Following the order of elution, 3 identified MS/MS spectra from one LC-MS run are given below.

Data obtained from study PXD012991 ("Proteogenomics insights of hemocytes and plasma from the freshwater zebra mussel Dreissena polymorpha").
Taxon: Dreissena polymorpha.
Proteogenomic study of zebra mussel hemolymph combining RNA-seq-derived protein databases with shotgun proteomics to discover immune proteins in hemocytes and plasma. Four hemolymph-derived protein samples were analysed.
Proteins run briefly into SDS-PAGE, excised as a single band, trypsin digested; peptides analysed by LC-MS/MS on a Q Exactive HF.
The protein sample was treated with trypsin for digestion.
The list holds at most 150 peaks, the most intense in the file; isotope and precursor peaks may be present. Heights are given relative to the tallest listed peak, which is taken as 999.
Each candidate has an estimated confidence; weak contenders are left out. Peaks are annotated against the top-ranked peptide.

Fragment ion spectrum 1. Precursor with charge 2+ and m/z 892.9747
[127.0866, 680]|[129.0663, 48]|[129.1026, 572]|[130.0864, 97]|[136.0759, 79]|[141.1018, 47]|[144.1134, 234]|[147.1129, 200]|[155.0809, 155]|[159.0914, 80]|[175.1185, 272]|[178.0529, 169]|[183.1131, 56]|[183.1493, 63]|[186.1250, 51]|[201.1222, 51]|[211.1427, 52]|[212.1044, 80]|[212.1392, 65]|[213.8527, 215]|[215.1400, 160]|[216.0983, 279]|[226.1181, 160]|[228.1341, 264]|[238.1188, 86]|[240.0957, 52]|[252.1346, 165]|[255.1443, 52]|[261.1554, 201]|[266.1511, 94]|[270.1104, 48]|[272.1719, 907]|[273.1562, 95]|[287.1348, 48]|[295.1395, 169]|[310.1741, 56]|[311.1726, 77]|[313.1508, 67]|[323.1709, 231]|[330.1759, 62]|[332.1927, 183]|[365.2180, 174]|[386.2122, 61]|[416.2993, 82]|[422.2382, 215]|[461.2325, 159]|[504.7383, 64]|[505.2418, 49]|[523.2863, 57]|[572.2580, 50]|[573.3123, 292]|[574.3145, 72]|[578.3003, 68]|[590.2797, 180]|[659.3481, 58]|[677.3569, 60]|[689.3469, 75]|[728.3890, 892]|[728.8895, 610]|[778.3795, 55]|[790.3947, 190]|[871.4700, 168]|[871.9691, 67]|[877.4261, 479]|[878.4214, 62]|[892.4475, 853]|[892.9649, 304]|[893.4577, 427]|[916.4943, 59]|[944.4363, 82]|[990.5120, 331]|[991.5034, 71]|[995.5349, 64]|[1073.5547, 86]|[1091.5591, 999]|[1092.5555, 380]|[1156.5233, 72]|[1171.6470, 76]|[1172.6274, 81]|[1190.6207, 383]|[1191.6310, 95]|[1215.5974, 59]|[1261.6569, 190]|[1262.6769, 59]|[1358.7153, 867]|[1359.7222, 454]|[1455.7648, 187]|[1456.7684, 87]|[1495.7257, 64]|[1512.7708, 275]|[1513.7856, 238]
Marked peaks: 1091.5591 -> y10, 728.3890 -> y14^2, 1358.7153 -> y13, 127.0866 -> int(GP-CO), 728.8895 -> y14^2 13C, 129.1026 -> y1-H2O, 877.4261 -> y8, 1359.7222 -> y13 13C, 1190.6207 -> y11, 1092.5555 -> y10 13C, 990.5120 -> y9, 1512.7708 -> y15, 1513.7856 -> y15 13C, 144.1134 -> a1, 323.1709 -> int(GPPA), 261.1554 -> y2, 147.1129 -> y1, 1261.6569 -> y12, 790.3947 -> y7, 1455.7648 -> y14, 332.1927 -> y3, 590.2797 -> y5, 365.2180 -> int(PPAV), 252.1346 -> int(GPP), 215.1400 -> int(TL), 461.2325 -> y4, 155.0809 -> int(GP), 130.0864 -> y1-NH3, 1191.6310 -> y11 13C, 273.1562 -> b2, 266.1511 -> int(PPA), 1456.7684 -> y14 13C, 1073.5547 -> y10-H2O, 1172.6274 -> y11-H2O, 689.3469 -> y6, 578.3003 -> b6-NH3, 313.1508 -> b3-NH3, 878.4214 -> y8 13C, 330.1759 -> b3, 677.3569 -> b7-NH3, 183.1131 -> int(VT-H2O), 255.1443 -> b2-H2O, 201.1222 -> int(VT)
Sequences that fit: {"K[+43.0058]TGPPAVTLSTVEEANK": "85%"}
Modified residues: carbamylation on K1
Chemical formula: C76H129N21O28
Share of listed intensity explained: 62%
Cleavages seen: 15 of 16
Taxon: Dreissena polymorpha
Residues the ladder does not order: K1-T2

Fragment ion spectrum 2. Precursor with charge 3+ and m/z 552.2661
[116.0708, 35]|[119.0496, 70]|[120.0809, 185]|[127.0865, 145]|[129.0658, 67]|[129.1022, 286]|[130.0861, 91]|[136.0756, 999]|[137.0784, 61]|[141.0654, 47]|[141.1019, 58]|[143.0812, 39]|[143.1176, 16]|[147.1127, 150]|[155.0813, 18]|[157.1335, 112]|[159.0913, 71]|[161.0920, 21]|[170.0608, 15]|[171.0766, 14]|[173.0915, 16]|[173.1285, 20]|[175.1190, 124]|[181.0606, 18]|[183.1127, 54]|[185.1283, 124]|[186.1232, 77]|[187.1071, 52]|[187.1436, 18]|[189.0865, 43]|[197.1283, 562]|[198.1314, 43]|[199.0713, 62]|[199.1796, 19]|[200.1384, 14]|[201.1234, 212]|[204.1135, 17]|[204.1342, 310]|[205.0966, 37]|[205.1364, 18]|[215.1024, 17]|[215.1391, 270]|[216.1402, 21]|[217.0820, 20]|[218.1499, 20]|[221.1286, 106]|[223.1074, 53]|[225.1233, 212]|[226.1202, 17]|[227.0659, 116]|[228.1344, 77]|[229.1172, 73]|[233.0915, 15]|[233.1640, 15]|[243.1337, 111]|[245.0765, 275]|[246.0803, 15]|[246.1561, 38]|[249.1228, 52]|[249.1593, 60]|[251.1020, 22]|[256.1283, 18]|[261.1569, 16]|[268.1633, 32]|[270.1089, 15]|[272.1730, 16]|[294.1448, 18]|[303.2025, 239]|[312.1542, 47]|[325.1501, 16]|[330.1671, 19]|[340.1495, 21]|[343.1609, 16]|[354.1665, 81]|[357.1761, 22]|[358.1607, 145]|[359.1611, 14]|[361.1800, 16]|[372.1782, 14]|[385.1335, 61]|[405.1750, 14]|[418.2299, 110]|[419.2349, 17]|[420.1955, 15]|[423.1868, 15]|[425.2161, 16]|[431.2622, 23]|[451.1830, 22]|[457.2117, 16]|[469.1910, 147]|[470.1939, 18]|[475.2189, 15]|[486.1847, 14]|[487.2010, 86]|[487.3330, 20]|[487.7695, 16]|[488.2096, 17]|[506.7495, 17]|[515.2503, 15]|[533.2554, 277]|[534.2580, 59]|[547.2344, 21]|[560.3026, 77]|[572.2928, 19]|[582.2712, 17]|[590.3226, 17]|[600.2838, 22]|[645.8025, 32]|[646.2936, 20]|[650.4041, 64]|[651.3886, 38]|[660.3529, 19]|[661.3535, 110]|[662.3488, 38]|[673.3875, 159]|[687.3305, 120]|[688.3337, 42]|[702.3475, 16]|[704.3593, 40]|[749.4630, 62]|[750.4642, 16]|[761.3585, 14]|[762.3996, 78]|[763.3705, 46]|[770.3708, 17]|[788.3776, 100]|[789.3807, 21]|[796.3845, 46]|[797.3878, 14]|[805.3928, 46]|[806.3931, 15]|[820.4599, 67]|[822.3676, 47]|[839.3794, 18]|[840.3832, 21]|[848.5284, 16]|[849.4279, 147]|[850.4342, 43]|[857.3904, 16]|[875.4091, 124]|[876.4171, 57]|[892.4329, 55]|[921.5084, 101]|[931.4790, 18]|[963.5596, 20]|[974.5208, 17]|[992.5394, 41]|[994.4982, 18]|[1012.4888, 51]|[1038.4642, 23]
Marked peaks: 136.0756 -> immonium Y, 204.1342 -> y2, 129.1022 -> y1-H2O, 533.2554 -> y5, 245.0765 -> int(ED), 215.1391 -> a2, 303.2025 -> y3, 201.1234 -> int(DL-CO), 225.1233 -> b2-H2O, 147.1127 -> y1, 469.1910 -> b4-H2O, 358.1607 -> int(LED), 875.4091 -> y8-NH3, 687.3305 -> y6-NH3, 227.0659 -> int(ED-H2O), 243.1337 -> b2, 418.2299 -> y4, 788.3776 -> y7-NH3, 130.0861 -> y1-NH3, 487.2010 -> b4, 354.1665 -> b3-H2O, 186.1232 -> y2-H2O, 229.1172 -> int(DL), 137.0784 -> immonium Y 13C, 534.2580 -> y5 13C, 876.4171 -> y8-NH3 13C, 892.4329 -> y8, 223.1074 -> int(YS-CO), 187.1071 -> y2-NH3, 763.3705 -> y13^2, 189.0865 -> int(ST), 688.3337 -> y6-NH3 13C, 704.3593 -> y6, 1038.4642 -> y9-NH3, 251.1020 -> int(YS), 600.2838 -> b5, 161.0920 -> int(ST-CO), 340.1495 -> int(LED-H2O), 216.1402 -> a2 13C, 789.3807 -> y7-NH3 13C, 217.0820 -> int(ED-CO), 572.2928 -> a5, 470.1939 -> b4-H2O 13C, 205.1364 -> y2 13C, 215.1024 -> int(DV), 419.2349 -> y4 13C, 582.2712 -> b5-H2O, 233.0915 -> int(YS-H2O), 246.0803 -> int(ED) 13C, 515.2503 -> y5-H2O, 171.0766 -> int(ST-H2O), 372.1782 -> b3, 359.1611 -> int(LED) 13C
Sequences that fit: {"ELEDLYSTK[+43.0058]DDVGK": "85%"}
Modified residues: carbamylation on K9
Chemical formula: C70H111N17O29
Share of listed intensity explained: 55%
Cleavages seen: 12 of 13
Taxon: Dreissena polymorpha
Residues the ladder does not order: S7-T8

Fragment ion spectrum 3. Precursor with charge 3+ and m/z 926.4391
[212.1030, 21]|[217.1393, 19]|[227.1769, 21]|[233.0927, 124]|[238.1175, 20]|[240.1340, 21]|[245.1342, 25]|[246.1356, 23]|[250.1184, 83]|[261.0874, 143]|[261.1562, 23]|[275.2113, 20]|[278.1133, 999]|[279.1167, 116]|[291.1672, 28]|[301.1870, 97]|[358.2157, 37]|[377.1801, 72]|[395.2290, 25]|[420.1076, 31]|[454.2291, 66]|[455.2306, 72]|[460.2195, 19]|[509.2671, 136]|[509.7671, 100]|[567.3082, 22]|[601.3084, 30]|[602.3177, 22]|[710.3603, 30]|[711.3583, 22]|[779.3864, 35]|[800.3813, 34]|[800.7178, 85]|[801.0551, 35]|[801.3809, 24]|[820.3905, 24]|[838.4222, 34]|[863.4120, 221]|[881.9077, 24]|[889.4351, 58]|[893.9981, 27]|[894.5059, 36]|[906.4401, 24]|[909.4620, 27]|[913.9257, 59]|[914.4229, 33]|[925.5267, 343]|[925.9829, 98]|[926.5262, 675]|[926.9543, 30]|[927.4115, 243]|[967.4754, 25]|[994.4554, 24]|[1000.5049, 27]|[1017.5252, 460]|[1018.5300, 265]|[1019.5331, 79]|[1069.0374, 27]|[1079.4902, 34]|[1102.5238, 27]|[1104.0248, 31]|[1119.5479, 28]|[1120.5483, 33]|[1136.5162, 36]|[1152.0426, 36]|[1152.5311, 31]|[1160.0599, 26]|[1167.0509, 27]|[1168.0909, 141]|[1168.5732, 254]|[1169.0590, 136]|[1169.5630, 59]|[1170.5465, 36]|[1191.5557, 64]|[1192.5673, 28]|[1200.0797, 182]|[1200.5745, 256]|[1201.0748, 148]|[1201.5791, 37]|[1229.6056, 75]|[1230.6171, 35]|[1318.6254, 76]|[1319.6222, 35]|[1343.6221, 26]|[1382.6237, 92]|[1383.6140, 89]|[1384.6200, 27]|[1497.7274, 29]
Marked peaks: 278.1133 -> b2, 1017.5252 -> y9, 1018.5300 -> y9 13C, 1200.5745 -> y22^2 13C, 1200.0797 -> y22^2, 1201.0748 -> y22^2 13C2, 261.0874 -> b2-NH3, 509.2671 -> y9^2, 279.1167 -> b2 13C, 509.7671 -> y9^2 13C, 800.7178 -> y22^3 13C, 250.1184 -> a2, 1019.5331 -> y9 13C2, 1229.6056 -> y11, 377.1801 -> b3, 1191.5557 -> y22-NH3^2, 913.9257 -> y16^2, 1201.5791 -> y22^2 13C3, 801.0551 -> y22^3 13C2, 1230.6171 -> y11 13C, 1079.4902 -> b19-NH3^2, 800.3813 -> y22^3, 914.4229 -> y16^2 13C, 601.3084 -> y6, 1497.7274 -> y14-CH4SO, 1000.5049 -> y9-NH3, 261.1562 -> y3, 212.1030 -> int(NP), 460.2195 -> int(PTGFG)
Sequences that fit: {"YNVPTGFGIHQAM[+15.9949]NPDPYRGPWGGK with an M+2 precursor": "85%"}
Modified residues: oxidation on M13
Chemical formula: C126H179N35O35S
Share of listed intensity explained: 48%
Cleavages seen: 7 of 24
Taxon: Dreissena polymorpha
Residues the ladder does not order: Y1-N2, P4-I9, H10-N14, P15-D16, P17-R19, G20-W22, G23-K25